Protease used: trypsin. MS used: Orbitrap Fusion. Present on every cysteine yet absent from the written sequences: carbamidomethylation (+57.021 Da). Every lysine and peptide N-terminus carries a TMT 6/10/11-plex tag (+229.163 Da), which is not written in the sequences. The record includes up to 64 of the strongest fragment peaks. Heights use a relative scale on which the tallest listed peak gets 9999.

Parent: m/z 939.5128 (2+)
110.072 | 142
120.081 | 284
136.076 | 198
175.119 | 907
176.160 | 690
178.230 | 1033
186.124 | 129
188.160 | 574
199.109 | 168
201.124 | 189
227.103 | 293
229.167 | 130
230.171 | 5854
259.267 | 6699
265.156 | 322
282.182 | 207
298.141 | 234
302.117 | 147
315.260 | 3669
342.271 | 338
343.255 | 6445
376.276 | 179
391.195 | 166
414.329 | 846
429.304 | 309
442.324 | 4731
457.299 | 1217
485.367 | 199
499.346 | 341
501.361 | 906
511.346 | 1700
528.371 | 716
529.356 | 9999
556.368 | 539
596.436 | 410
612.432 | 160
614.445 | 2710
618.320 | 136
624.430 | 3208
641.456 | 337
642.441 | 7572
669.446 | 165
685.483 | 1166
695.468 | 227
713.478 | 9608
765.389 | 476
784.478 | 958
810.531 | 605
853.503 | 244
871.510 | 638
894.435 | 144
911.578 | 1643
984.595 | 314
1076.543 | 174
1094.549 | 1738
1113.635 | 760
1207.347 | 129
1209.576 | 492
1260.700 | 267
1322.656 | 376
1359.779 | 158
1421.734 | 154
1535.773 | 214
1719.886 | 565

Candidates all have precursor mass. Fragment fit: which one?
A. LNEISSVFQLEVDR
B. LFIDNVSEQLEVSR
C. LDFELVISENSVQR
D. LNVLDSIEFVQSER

D fits best. Tally of matched b and y ions: 5 for A, 3 for B, 3 for C and 20 for D.

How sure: secure, 99%
Labelled peaks:
mz,ion
175.119,y1
391.195,y3
618.320,y5
765.389,y6
894.435,y7
1094.549,y9
1209.576,y10
1322.656,y11
1421.734,y12
1535.773,y13
343.255,b1
457.299,b2
556.368,b3
669.446,b4
784.478,b5
871.510,b6
984.595,b7
1113.635,b8
1260.700,b9
1359.779,b10
1076.543,y9-H2O
853.503,b6-H2O
315.260,a1
429.304,a2
528.371,a3
641.456,a4
120.081,imm F
230.171,tag ion